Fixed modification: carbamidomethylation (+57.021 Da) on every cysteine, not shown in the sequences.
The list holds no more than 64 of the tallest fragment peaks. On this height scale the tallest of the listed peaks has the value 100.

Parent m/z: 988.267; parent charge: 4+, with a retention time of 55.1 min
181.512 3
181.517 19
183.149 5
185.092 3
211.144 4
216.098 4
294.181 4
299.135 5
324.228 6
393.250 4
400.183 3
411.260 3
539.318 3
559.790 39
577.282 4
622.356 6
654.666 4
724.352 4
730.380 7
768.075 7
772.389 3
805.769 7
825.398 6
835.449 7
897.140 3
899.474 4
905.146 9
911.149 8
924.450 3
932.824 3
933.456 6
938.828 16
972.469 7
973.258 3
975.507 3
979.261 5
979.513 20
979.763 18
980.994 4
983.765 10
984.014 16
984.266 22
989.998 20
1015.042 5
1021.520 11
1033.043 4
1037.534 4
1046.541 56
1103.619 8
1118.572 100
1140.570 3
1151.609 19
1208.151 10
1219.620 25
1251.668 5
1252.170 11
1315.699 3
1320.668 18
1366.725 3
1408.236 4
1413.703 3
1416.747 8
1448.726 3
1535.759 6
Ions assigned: 577.28 -> y5 | 724.35 -> y6 +F | 825.40 -> y7 +T | 1021.52 -> y9 +PV | 1118.57 -> y10 +P | 559.79 -> y10 2+ | 1219.62 -> y11 +T | 1320.67 -> y12 +T | 1448.73 -> y13 +Q | 1535.76 -> y14 +S | 933.46 -> b19 2+ | 990.00 -> b20 2+ +I | 1046.54 -> b21 2+ +L | 730.38 -> b22 3+ +P | 1151.61 -> b23 2+ +L | 768.08 -> b23 3+ | 1208.15 -> b24 2+ +L | 805.77 -> b24 3+ | 1251.67 -> b25 2+ +S | 1315.70 -> b26 2+ +Q | 911.15 -> b27 3+ +T | 1416.75 -> b28 2+ +T | 980.99 -> b20-H2O 2+ | 1037.53 -> b21-H2O 2+ | 1408.24 -> b28-NH3 2+ | 983.77 -> parent-H2O 4+ | 984.01 -> parent-NH3 4+ | 183.15 -> int LP-CO | 211.14 -> int LP | 216.10 -> int SQ | 294.18 -> int PPV | 324.23 -> int ILP | 411.26 -> int PLLS | 539.32 -> int PLLSQ | 984.27 -> parent-NH3 4+ iso1 | 1252.17 -> b25 2+ iso1
Candidate: GLDM(ox)KDVDVPVIGGHAGSTILPLLSQTTPPVTFTEAEK [fairly confident]
PTMs: oxidation on M4
Theoretical neutral mass: 3949.0394 Da
Backbone bonds with an ion: 14 of 37
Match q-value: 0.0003
Organism: Chlamydomonas reinhardtii
Order not shown by the fragments: G1-T19, P30-V31, T34-K38

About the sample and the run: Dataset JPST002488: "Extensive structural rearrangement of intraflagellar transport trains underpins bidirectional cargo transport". Sample organism: Chlamydomonas reinhardtii. Sample details: strain: CC-4422 (dhc1b-3, mt+); genotype: dhc1b-3 temperature-sensitive dynein-2 heavy chain mutant; material: cilia; treatment: 34 °C for 10 hours, in situ DSSO cross-linking; medium: Tris-acetate-phosphate (TAP); extract: DSSO cross-linked peptides, size exclusion chromatography fraction; fraction: SEC B2. The digest was prepared with trypsin. Data were collected on Orbitrap Eclipse.